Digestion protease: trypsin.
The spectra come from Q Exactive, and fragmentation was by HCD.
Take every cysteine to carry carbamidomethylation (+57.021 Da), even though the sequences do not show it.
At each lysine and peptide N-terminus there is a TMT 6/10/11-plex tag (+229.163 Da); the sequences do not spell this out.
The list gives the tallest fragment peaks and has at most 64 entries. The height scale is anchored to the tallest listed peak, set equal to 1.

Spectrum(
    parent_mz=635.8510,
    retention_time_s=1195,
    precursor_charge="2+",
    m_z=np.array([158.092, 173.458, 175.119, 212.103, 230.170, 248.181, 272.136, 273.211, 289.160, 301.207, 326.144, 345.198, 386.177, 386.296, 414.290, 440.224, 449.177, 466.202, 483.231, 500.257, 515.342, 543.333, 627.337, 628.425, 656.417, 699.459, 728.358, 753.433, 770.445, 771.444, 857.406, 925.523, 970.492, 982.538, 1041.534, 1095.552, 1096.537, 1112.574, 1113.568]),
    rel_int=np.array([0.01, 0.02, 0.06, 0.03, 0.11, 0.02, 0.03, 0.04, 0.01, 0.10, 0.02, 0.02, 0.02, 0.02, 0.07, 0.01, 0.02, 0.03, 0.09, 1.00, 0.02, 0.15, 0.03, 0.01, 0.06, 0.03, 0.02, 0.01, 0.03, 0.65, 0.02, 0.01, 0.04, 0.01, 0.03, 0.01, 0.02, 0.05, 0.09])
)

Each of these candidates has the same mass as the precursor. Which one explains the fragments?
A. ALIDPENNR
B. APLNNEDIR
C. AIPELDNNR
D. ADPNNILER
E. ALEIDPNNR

E: ALEIDPNNR.

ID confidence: confident
Annotation: 500.257 [y4], 771.444 [b5], 543.333 [b3], 230.170 [intact tag], 301.207 [b1], 483.231 [y4-17], 414.290 [b2], 175.119 [y1], 656.417 [b4], 273.211 [a1], 970.492 [y8], 627.337 [precursor-17(2+)], 272.136 [y2-17], 212.103 [int. PN], 515.342 [a3], 857.406 [y7], 386.296 [a2], 386.177 [y3-17], 326.144 [int. PNN], 289.160 [y2], 158.092 [y1-17], 982.538 [b7], 628.425 [a4], 753.433 [b5-18]